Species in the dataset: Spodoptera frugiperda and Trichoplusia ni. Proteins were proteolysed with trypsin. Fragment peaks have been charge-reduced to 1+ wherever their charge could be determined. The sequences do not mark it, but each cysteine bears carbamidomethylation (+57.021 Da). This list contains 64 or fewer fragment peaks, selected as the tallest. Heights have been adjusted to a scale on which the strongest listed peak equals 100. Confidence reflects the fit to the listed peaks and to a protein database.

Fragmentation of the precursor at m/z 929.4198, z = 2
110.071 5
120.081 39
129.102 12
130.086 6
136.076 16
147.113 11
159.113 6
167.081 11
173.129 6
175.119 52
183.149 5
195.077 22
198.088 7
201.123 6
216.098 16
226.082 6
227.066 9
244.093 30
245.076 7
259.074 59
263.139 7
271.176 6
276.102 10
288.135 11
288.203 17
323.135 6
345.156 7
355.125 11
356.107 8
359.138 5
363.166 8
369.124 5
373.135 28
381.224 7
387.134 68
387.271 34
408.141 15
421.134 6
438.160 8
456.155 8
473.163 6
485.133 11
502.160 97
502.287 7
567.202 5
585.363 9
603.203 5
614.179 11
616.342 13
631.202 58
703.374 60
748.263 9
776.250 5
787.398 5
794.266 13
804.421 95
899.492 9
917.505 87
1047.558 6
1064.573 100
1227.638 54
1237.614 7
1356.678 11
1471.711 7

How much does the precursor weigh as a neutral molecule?
1856.825 Da, where the mass equals 2 times (m/z − 1.00728).

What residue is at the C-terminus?
R (arginine).

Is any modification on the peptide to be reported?
Yes, the peptide bears cyclisation to pyroglutamate on the N-terminus and oxidation on M2.

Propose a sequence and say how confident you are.
[Gln->pyro-Glu]-QM[Oxidation]QDEYFLTSNDVIR, 99%

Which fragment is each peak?
1064.573 [y9+] | 502.160 [b4+] | 804.421 [y7+] | 917.505 [y8+] | 387.134 [b3+] | 703.374 [y6+] | 259.074 [b2+] | 631.202 [b5+] | 1227.638 [y10+] | 175.119 [y1+] | 120.081 [Imm-F] | 387.271 [y3+] | 244.093 [internal QD] | 373.135 [internal QDE] | 195.077 [b2-CH4SO+] | 288.203 [y2+] | 216.098 [internal QD-CO] | 136.076 [Imm-Y] | 408.141 [internal DEY] | 794.266 [b6+] | 616.342 [y5+] | 614.179 [b5-NH3+] | 485.133 [b4-NH3+] | 1356.678 [y11+] | 355.125 [internal QDE-H2O] | 276.102 [internal M[Oxidation]Q] | 899.492 [y8-H2O+] | 227.066 [internal DE-H2O] | 438.160 [b4-CH4SO+] | 245.076 [internal DE] | 1471.711 [y12+] | 323.135 [b3-CH4SO+] | 271.176 [y2-NH3+] | 369.124 [b3-H2O+] | 359.138 [a3+] | 776.250 [b6-H2O+] | 567.202 [b5-CH4SO+] | 787.398 [y7-NH3+]

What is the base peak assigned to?
mz=1064.573; ion=y9+; description=the last 9 residues (FLTSNDVIR), charge 1+